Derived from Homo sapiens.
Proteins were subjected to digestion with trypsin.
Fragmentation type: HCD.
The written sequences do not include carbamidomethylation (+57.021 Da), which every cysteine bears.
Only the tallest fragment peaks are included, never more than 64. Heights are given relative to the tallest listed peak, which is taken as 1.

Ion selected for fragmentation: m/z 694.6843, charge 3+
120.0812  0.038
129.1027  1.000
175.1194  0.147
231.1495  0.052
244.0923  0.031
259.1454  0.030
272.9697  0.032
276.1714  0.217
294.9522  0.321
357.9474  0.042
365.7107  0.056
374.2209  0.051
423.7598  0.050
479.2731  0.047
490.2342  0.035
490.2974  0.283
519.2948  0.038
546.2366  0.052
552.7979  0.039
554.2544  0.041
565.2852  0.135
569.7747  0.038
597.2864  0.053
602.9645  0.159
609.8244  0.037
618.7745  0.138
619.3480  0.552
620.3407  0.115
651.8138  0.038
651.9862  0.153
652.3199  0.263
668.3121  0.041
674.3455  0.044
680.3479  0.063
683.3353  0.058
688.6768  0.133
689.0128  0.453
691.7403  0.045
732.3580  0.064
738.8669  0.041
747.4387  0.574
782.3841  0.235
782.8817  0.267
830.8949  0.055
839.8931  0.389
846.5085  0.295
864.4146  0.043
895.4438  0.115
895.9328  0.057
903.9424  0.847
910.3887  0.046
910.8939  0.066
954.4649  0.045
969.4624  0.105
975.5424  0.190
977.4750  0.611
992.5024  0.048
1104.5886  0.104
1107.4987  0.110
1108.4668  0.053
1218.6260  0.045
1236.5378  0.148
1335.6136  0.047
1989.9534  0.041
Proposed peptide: KFKDSEENEEVKETTLR
Est. probability: 99%
PTMs: none | Molecular formula: C88H144N24O34 | Bond coverage: 14 of 16 | Protein: Cyclin-dependent kinase-like 5 (CDKL5, O76039)
Assigned peaks: 903.9424 [y15^2] | 977.4750 [y16^2] | 747.4387 [y6] | 619.3480 [y5] | 689.0128 [precursor-NH3^3] | 839.8931 [y14^2] | 846.5085 [y7] | 490.2974 [y4] | 782.8817 [y13^2+i] | 652.3199 [y16^3+i] | 782.3841 [y13^2] | 276.1714 [b2] | 975.5424 [y8] | 602.9645 [y15^3] | 651.9862 [y16^3] | 1236.5378 [b10] | 175.1194 [y1] | 618.7745 [b10^2] | 688.6768 [precursor-H2O^3] | 895.4438 [y15-NH3^2] | 1107.4987 [b9] | 1104.5886 [y9] | 732.3580 [b12^2] | 365.7107 [y6-NH3^2] | 830.8949 [y14-H2O^2] | 374.2209 [y6^2] | 423.7598 [y7^2] | 479.2731 [y8-H2O^2] | 1335.6136 [b11] | 1218.6260 [y10] | 954.4649 [b16^2] | 674.3455 [y11^2] | 864.4146 [b7] | 738.8669 [y12^2] | 668.3121 [b11^2] | 554.2544 [b9^2] | 552.7979 [y9^2] | 519.2948 [b4] | 120.0812 [imm. F] | 609.8244 [y10^2] | 244.0923 [internal EN] | 259.1454 [b2-NH3]